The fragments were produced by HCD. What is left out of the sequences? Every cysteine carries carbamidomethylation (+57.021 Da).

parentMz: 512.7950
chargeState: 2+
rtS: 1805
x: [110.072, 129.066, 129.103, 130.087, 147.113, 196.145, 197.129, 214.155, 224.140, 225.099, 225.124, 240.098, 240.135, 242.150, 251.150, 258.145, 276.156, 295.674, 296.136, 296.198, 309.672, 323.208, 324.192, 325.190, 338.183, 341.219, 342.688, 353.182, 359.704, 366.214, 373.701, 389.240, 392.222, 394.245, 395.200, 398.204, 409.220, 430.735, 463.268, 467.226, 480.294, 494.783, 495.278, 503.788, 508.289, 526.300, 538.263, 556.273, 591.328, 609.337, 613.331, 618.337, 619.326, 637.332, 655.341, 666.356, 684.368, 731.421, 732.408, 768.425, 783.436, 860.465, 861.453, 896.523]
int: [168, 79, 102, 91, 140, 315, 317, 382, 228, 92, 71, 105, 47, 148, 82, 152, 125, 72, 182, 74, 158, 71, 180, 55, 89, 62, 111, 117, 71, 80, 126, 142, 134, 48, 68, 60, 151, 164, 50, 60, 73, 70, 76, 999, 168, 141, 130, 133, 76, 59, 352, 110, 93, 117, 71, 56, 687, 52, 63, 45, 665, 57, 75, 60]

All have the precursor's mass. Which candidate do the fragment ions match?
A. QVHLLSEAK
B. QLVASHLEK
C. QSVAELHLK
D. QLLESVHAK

The answer is QLVASHLEK, option B. Match counts for b and y ions: 2 for A, 12 for B, 2 for C and 5 for D.

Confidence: secure, 99%
Assigned peaks: 110.072 (H immonium), 129.103 (y1-H2O), 130.087 (y1-NH3), 147.113 (y1), 214.155 (a2), 224.140 (b2-H2O), 225.099 (internal SH), 225.124 (b2-NH3), 242.150 (b2), 251.150 (internal HL), 258.145 (y2-H2O), 276.156 (y2), 296.136 (internal ASH), 309.672 (b6-H2O++), 323.208 (b3-H2O), 324.192 (b3-NH3), 338.183 (internal SHL), 341.219 (b3), 342.688 (y6++), 366.214 (b7-H2O++), 389.240 (y3), 392.222 (y7++), 394.245 (b4-H2O), 409.220 (internal ASHL), 430.735 (b8-H2O++), 467.226 (internal SHLE), 503.788 (p-H2O++), 508.289 (y4-H2O), 526.300 (y4), 613.331 (y5), 618.337 (b6-H2O), 619.326 (b6-NH3), 666.356 (y6-H2O), 684.368 (y6), 731.421 (b7-H2O), 732.408 (b7-NH3), 783.436 (y7), 860.465 (b8-H2O), 861.453 (b8-NH3), 896.523 (y8)